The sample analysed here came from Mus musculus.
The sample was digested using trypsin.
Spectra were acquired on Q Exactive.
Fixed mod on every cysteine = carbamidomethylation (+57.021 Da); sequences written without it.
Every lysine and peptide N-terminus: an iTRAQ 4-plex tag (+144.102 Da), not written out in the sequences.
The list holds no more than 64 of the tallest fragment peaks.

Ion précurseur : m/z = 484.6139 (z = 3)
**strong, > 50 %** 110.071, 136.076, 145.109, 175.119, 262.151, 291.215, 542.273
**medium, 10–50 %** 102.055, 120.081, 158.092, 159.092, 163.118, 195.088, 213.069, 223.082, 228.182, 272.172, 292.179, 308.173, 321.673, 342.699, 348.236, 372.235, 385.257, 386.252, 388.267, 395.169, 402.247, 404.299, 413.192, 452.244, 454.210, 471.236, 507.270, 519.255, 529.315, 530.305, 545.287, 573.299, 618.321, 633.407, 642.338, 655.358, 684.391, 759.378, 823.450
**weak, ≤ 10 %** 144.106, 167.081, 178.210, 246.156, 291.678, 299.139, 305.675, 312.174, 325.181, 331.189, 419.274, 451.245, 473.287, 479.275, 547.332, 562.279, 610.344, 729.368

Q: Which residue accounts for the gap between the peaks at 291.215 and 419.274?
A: The gap comes to 128.059. The residue that fits is glutamine (Q), residue mass 128.059.

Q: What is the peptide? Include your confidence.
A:
  YYALLHQQK, 99%

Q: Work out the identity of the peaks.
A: imm H 110.071, imm Y 136.076, tag ion 145.109, y1 291.215, b1 308.173, y4++ 342.699, y2-NH3 402.247, y2 419.274, b2 471.236, LHQQ internal 507.270, y3-NH3 530.305, b3 542.273, y3 547.332, b4 655.358, y4 684.391

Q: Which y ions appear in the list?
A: y1, y2, y3 and y4.